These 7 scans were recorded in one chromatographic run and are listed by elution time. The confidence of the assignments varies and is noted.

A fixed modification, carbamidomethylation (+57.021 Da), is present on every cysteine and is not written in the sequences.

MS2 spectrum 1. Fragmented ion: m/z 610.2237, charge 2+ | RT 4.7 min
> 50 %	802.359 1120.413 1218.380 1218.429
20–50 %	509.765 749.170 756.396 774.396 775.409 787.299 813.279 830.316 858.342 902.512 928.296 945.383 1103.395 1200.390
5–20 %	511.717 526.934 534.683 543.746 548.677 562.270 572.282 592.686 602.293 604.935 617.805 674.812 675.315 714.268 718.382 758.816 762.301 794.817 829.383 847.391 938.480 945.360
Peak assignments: 787.299 = y6, 858.342 = y7 +A, 945.360 = y8 +S, 602.293 = y5-H3PO4, 847.391 = y8-H3PO4
Putative peptide: NCSASTS[Phospho]QER, toss-up / NCSAST[Phospho]SQER, long shot / NCSAS[Phospho]TSQER, long shot

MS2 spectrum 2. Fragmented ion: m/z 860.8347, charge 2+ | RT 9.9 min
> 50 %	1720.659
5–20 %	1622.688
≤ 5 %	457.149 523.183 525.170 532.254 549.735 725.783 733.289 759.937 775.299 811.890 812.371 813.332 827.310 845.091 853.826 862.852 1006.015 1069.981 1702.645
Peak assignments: 532.254 = y5, 1720.659 = prec
Putative peptide: YGATDRS[Phospho]QDDGGENR, long shot / YGAT[Phospho]DRSQDDGGENR, long shot

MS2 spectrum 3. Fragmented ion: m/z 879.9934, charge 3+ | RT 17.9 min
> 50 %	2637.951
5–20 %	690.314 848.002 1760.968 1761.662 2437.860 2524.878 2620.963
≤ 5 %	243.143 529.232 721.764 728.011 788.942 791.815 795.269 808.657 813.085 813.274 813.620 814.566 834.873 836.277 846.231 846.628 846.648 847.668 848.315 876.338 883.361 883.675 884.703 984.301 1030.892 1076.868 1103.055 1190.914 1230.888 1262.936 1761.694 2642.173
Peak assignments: 984.301 = y8, 721.764 = y12++, 1190.914 = y21++, 2437.860 = y22 +G, 2524.878 = y23 +S, 1262.936 = y23++, 690.314 = b8, 883.361 = b17-H2O++
Putative peptide: ISGSGSNSDMMENSKEEGTS[Phospho]S[Phospho]SEK, long shot / ISGSGSNSDMMENSKEEGTS[Phospho]SS[Phospho]EK, long shot / ISGSGSNSDMMENSKEEGTSS[Phospho]S[Phospho]EK, long shot / ISGSGSNSDMMENSKEEGT[Phospho]SSS[Phospho]EK, long shot

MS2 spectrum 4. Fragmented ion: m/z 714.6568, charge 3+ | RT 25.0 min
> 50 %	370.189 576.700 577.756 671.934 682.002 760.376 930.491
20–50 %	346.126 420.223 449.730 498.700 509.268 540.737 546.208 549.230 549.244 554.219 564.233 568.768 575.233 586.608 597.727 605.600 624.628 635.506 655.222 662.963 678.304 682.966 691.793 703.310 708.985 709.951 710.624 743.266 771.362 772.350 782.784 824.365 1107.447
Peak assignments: 760.376 = y7, 930.491 = y9 +GL, 509.268 = y10++ +S, 498.700 = b8++, 691.793 = b12++, 1107.447 = b9-H2O, 554.219 = b9-H2O++, 597.727 = b10-H2O++, 682.002 = prec-H3PO4+++, 708.985 = prec-NH3+++
Putative peptide: KELS[Phospho]QNTDESGLNDEAIAK, long shot / KELSQNT[Phospho]DESGLNDEAIAK, long shot / KELSQNTDES[Phospho]GLNDEAIAK, long shot

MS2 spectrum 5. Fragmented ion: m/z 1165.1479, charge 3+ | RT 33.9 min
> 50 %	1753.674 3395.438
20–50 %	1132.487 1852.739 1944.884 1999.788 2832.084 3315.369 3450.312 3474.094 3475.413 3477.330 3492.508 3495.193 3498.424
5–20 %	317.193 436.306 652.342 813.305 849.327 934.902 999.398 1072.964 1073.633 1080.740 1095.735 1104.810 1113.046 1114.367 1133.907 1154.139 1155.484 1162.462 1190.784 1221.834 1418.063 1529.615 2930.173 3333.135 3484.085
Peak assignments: 317.193 = y3 +AAR, 813.305 = y14++, 1753.674 = y16 +GA, 1852.739 = y17 +V, 2930.173 = y27, 1529.615 = y29++ +GA, 934.902 = b20++, 1132.487 = prec-H3PO4+++
Putative peptide: [Gln->pyro-Glu]-QAPGVGAVGGGS[Phospho]PEREEVGAGYNSEDEY[Phospho]EAAAAR, toss-up / [Gln->pyro-Glu]-QAPGVGAVGGGS[Phospho]PEREEVGAGY[Phospho]NSEDEYEAAAAR, long shot

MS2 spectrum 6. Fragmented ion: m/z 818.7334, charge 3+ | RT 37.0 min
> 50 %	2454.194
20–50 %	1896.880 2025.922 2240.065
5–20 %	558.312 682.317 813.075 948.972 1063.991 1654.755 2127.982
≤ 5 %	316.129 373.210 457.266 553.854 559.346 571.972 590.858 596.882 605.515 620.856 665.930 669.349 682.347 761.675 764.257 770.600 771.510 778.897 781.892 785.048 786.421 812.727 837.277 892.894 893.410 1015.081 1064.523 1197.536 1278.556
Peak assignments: 373.210 = y3 +PEK, 682.317 = y5 +KT[Phospho], 1654.755 = y14, 1896.880 = y16 +IE, 2025.922 = y17 +E, 1063.991 = y18++ +T, 2240.065 = y19 +L, 558.312 = b5, 778.897 = y14-H3PO4++, 812.727 = prec-H2O+++, 2454.194 = prec, 457.266 = LTEI internal
Putative peptide: ITLTEIEPSVETTTQEKT[Phospho]PEK, very likely

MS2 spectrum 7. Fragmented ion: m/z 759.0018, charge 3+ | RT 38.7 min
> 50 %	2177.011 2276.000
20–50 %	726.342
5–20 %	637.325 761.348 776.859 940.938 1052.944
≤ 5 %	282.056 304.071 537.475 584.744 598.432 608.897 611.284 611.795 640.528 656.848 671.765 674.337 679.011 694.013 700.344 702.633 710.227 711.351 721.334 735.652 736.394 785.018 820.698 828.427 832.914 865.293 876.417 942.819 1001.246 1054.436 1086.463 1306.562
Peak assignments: 832.914 = y15++, 876.417 = y16++ +S, 940.938 = y17++ +E, 726.342 = prec-H3PO4+++
Putative peptide: NS[Phospho]LESISSIDRELS[Phospho]PEGPGK, toss-up

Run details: Species: Homo sapiens. Sample conditions: strain: HEK293T; material: cell lysate; extract: TiO2 phosphopeptide enrichment. Cleaved with trypsin.